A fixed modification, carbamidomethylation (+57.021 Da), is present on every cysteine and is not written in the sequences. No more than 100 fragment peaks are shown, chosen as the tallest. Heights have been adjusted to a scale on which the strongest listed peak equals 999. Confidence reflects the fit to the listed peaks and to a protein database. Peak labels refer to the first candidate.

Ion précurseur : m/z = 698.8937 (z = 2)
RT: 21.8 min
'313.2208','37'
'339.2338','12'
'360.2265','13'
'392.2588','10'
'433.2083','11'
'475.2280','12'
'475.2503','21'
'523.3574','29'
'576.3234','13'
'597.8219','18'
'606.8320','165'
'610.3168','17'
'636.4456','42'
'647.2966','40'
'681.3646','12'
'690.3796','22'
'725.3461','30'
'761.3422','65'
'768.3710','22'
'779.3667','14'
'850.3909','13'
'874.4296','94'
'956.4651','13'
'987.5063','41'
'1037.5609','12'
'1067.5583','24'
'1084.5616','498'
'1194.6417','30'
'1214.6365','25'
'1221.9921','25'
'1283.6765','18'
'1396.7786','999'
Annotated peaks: y4 at 360.2265 | y5 +D at 475.2503 | y7 +GD at 647.2966 | y8 +N at 761.3422 | y9 +L at 874.4296 | y10 +I at 987.5063 | y11 +P at 1084.5616 | y12^2 +K at 606.8320 | y13 +A at 1283.6765 | b3 +LAK at 313.2208 | b5 +PI at 523.3574 | b6 +L at 636.4456 | b10 at 1037.5609 | y12-18 at 1194.6417 | y12-18^2 at 597.8219 | b4-18 at 392.2588 | precursor-17^2 at 690.3796 | precursor at 1396.7786 | int. PILNGD at 610.3168
First choice: LAKPILNGDDAAAK [0.99]
Modifications: none; Explained intensity: 91%; From protein: Valine--tRNA ligase (valS, Q9A8N3); Location: 675-688; Species: Caulobacter vibrioides; Termini: one end was not made by the enzyme

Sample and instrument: Derived from Caulobacter vibrioides NA1000. The proteins were cleaved with trypsin. Instrument = timsTOF Pro.